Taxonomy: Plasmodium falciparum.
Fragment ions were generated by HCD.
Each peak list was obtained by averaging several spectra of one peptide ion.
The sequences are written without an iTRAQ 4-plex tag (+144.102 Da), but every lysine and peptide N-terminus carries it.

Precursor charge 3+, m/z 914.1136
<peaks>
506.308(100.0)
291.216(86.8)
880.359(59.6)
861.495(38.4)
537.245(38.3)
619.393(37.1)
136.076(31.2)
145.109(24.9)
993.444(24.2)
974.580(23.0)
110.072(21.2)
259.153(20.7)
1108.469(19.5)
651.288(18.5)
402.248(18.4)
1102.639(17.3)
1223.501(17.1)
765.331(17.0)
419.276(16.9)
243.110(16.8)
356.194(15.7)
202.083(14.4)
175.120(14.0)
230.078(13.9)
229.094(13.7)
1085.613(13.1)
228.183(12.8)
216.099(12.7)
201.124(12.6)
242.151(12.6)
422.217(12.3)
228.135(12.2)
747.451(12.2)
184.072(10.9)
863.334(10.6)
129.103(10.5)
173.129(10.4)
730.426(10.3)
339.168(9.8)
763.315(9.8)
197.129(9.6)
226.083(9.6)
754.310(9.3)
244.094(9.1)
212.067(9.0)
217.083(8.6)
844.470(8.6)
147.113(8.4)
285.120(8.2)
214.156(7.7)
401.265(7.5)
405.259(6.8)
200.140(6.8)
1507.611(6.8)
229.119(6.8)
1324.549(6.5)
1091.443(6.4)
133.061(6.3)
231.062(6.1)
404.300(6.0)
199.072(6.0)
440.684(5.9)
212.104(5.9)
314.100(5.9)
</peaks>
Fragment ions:
291.216,y1 +K
419.276,y2 +Q
506.308,y3 +S
619.393,y4 +I
747.451,y5 +Q
861.495,y6 +N
974.580,y7 +L
1102.639,y8 +Q
259.153,b1 +N
422.217,b2 +Y
537.245,b3 +D
651.288,b4 +N
765.331,b5 +N
880.359,b6 +D
993.444,b7 +L
1108.469,b8 +D
1223.501,b9 +D
1324.549,b10 +T
401.265,y2-H2O
402.248,y2-NH3
730.426,y5-NH3
844.470,y6-NH3
1085.613,y8-NH3
863.334,b6-NH3
1091.443,b8-NH3
1507.611,b12-H2O
173.129,internal SI-CO
184.072,internal NS-H2O
199.072,internal DT-H2O
200.140,internal LN-CO
201.124,internal SI
202.083,internal NS
214.156,internal IQ-CO
216.099,internal TN
217.083,internal DT
228.135,internal LN
229.094,internal NN
229.119,internal DL
230.078,internal DN
231.062,internal DD
242.151,internal IQ
243.110,internal NQ
356.194,internal QLN
136.076,imm. Y
145.109,tag ion
Peptide call: NYDNNDLDDTNSIQLNQISQK
How sure: 99%
Chemical formula: C108[13C]6H182N32[15N]2O44
Bond coverage: 18 of 20
Stretches of unproven order: N11-I13